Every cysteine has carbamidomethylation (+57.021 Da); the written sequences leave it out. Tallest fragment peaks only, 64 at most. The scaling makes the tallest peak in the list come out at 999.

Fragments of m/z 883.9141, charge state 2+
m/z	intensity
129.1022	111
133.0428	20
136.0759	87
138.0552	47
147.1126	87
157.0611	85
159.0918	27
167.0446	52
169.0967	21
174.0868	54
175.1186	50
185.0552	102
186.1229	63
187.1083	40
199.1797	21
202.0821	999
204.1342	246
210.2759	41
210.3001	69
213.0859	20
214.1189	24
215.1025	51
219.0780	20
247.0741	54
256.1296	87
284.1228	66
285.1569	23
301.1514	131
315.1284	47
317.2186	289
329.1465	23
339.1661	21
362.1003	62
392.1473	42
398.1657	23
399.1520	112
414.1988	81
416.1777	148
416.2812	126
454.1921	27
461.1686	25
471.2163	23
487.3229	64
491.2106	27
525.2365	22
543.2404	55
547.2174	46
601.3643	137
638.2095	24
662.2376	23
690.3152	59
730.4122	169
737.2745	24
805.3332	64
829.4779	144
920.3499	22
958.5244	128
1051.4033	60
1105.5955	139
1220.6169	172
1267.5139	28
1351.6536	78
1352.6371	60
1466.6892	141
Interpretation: SNVDMDFEVENAVLGK
Reliability: 0.99
Other contenders: none found
PTMs: none
Precursor mass error: -3.2 ppm
Matched intensity: 80%
Backbone bonds with an ion: 14 of 15
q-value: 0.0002
Protein: Coagulation factor XIII A chain (F13A1, P00488)
Taxon: Homo sapiens
Measured neutral mass: 1765.814 Da
Peak identities:
b2+ 202.0821
y3+ 317.2186
y2+ 204.1342
y11+ 1220.6169
y7+ 730.4122
b4+ 416.1777
y8+ 829.4779
y13+ 1466.6892
y10+ 1105.5955
y6+ 601.3643
b3+ 301.1514
y9+ 958.5244
y4+ 416.2812
b4-NH3+ 399.1520
y1-H2O+ 129.1022
b2-NH3+ 185.0552
y1+ 147.1126
int VENA 414.1988
y12+ 1351.6536
b3-NH3+ 284.1228
y5+ 487.3229
y2-H2O+ 186.1229
int DMD 362.1003
int DM 247.0741
a2+ 174.0868
int VD 215.1025
int ENA 315.1284
b5+ 547.2174
int DFE 392.1473
y2-NH3+ 187.1083
int DFEV 491.2106
int VDMD 461.1686
int NV 214.1189
int NAV 285.1569
b4-H2O+ 398.1657
b6+ 662.2376
int NVD 329.1465
b8-H2O+ 920.3499
int DM-CO 219.0780

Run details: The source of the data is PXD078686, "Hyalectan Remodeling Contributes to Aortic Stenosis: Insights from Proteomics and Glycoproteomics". Organism of origin: Homo sapiens. Experimental condition: material: aortic valve leaflet; extract: 4 M guanidine hydrochloride extract (core matrisome), deglycosylated. The digestion used trypsin. The peptide ions were fragmented by HCD; the mass spectrometer was Q Exactive HF.